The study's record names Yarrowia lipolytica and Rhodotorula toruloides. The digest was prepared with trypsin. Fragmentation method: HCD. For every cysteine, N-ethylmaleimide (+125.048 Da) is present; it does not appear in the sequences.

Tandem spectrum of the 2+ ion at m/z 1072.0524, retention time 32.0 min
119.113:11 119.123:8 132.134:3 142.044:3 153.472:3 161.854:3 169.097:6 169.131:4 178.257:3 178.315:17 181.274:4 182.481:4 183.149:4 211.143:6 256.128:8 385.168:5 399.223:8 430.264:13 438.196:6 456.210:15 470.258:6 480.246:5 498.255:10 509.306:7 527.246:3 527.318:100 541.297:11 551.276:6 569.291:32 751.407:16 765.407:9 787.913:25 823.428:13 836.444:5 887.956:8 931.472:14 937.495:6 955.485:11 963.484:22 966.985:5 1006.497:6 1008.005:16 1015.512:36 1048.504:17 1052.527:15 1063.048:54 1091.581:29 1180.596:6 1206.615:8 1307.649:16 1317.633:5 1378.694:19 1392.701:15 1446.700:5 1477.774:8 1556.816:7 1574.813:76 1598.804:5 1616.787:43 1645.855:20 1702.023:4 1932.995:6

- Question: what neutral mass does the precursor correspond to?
  The expression (m/z − 1.00728) × 2 evaluates to 2142.090 Da.

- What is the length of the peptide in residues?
  Length: 21 residues.

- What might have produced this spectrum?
  1. LPASEAPVATDKPDSHPPVSK	99%

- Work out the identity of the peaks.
  430.264 y4+; 527.318 y5+; 751.407 y7+; 963.484 y9+; 1091.581 y10+; 1206.615 y11+; 1307.649 y12+; 1378.694 y13+; 1477.774 y14+; 1574.813 y15+; 787.913 y15++; 1645.855 y16+; 823.428 y16++; 887.956 y17++; 931.472 y18++; 966.985 y19++; 1015.512 y20++; 211.143 b2+; 498.255 b5+; 569.291 b6+; 765.407 b8+; 836.444 b9+; 937.495 b10+; 1052.527 b11+; 1392.701 b14+; 1616.787 b16+; 955.485 b19++; 509.306 y5-H2O+; 1556.816 y15-H2O+; 1006.497 y20-H2O++; 480.246 b5-H2O+; 551.276 b6-H2O+; 183.149 a2+; 470.258 a5+; 541.297 a6+; 1063.048 prec-H2O++; 169.097 PA internal; 256.128 PAS internal; 385.168 PASE internal; 456.210 DKPD internal

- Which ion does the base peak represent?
  m/z 527.318: y5+, the last 5 residues (PPVSK), charge 1+.

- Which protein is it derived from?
  FGENESH: predicted gene_6.421 protein (FGENESH: predicted gene_6.421, A0A0K3CFA6, Rhodotorula toruloides), residues 674 to 694 (other genes whose proteins hold it: 1).

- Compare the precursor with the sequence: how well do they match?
  m/z calculated: 1072.0551. Resulting error: -2.5 ppm.